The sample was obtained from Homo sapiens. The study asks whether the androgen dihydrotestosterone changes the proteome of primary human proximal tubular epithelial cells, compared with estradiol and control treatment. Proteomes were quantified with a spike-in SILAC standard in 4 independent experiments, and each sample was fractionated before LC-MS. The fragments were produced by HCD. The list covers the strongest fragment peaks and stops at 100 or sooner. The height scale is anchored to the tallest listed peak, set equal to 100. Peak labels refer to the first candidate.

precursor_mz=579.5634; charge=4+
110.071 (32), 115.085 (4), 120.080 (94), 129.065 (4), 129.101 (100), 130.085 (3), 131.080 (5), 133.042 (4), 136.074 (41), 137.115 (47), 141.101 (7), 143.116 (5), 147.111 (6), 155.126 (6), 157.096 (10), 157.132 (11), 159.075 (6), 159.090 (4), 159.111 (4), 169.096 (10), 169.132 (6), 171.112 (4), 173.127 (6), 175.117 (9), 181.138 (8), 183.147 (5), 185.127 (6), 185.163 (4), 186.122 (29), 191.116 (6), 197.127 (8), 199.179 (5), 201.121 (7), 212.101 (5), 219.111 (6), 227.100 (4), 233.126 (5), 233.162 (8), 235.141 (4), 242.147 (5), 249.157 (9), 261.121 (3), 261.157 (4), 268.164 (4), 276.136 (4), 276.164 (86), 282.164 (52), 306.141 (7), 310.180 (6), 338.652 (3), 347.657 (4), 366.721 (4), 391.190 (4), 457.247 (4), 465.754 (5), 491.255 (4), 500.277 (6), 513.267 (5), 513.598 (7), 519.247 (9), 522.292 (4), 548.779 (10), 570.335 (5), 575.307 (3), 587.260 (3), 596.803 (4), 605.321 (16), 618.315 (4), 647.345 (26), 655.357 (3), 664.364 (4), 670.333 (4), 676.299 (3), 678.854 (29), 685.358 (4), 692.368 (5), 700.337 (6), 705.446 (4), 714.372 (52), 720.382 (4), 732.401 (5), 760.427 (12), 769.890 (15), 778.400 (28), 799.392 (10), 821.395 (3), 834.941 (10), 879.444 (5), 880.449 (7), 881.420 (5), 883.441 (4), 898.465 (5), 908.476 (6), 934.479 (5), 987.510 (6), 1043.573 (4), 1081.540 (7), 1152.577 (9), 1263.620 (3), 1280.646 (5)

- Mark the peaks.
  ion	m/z
immonium H	110.071
immonium F	120.080
a_2	129.101
internal SA-CO	131.080
internal LG-CO	143.116
b_2	157.096
internal SA	159.075
internal LG	171.112
y_1	175.117
a_3	186.122
internal AF-CO	191.116
internal AF	219.111
internal FL-CO	233.162
internal LQ	242.147
internal FL	261.157
y_2	276.164
internal SAF	306.141
y_3	391.190
b_6	500.277
y_4	519.247
y_10++	548.779
parent-NH3++++	575.307
y_11-NH3++	596.803
y_11++	605.321
b_7	647.345
y_12++	678.854
y_13++	714.372
y_20+++	720.382
b_8	760.427
y_14-NH3++	769.890
y_14++	778.400
y_15++	834.941
y_16++	908.476
y_18++	987.510

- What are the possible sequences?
  GVGKSAFLQAFLGRGLGHQDTR
Conf.: confident, 99%
Other possibilities: n/a

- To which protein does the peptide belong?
  Mitochondrial Rho GTPase 2 (RHOT2, Q8IXI1), residues 426 to 447.

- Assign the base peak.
  m/z 129.101 is assigned as a_2, that is, the first 2 residues (GV), charge 1+, minus CO.

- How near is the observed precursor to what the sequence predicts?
  The mass error is -2.1 ppm, as the calculated m/z is 579.5646.

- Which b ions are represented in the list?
  b2, b6, b7 and b8.